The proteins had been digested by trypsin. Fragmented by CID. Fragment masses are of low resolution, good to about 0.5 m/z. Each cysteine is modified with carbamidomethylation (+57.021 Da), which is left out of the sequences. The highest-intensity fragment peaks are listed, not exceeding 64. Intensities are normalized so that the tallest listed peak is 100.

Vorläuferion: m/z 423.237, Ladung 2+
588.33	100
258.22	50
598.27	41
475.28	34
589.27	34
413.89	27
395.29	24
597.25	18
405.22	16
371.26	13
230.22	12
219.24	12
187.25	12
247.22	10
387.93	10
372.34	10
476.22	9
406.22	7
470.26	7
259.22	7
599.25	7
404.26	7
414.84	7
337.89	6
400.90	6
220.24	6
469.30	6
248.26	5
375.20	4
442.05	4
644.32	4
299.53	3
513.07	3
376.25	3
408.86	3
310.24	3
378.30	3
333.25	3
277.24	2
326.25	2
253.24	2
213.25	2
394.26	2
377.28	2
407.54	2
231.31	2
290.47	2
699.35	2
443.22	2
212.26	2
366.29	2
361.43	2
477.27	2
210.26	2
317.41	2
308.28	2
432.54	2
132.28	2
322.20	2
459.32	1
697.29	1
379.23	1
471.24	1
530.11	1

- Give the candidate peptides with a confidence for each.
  {"AWIAAWK": "99%"}

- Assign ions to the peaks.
  230.22	a2
258.22	b2
333.25	y2
371.26	b3
387.93	y6++
404.26	y3
475.28	y4
476.22	y4 isotope
588.33	y5
589.27	y5 isotope